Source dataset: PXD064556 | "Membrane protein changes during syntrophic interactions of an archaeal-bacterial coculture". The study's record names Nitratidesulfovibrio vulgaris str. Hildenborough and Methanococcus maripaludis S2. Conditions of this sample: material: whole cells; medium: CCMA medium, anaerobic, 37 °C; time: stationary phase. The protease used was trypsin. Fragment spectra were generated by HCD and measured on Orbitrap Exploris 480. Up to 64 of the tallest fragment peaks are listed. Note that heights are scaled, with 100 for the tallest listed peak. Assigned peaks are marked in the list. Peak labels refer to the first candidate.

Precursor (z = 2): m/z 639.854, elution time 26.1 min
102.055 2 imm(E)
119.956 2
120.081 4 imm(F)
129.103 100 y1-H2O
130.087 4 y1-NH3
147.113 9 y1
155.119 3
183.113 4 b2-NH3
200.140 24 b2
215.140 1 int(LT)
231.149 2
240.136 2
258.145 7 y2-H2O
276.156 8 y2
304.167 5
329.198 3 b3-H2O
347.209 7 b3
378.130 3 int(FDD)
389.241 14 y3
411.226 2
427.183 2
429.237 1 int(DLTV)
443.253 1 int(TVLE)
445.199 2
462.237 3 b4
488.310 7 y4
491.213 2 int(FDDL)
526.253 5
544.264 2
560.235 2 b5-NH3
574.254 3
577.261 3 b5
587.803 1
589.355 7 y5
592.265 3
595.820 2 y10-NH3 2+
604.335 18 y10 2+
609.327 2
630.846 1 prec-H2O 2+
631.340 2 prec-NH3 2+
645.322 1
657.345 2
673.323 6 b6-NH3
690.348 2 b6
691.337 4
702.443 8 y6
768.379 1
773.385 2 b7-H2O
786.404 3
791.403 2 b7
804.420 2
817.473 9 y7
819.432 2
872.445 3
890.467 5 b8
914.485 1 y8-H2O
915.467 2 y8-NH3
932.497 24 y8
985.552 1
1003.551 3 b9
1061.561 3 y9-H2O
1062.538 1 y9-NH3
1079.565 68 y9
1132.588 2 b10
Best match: AKFDDLTVLEK
Assignment confidence: high, 99%
Modified residues: none; Elemental formula: C58H95N13O19; Monoisotopic mass: 1277.6867 Da; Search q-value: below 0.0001; Organism: Nitratidesulfovibrio vulgaris; Precursor neutral mass: 1277.693 Da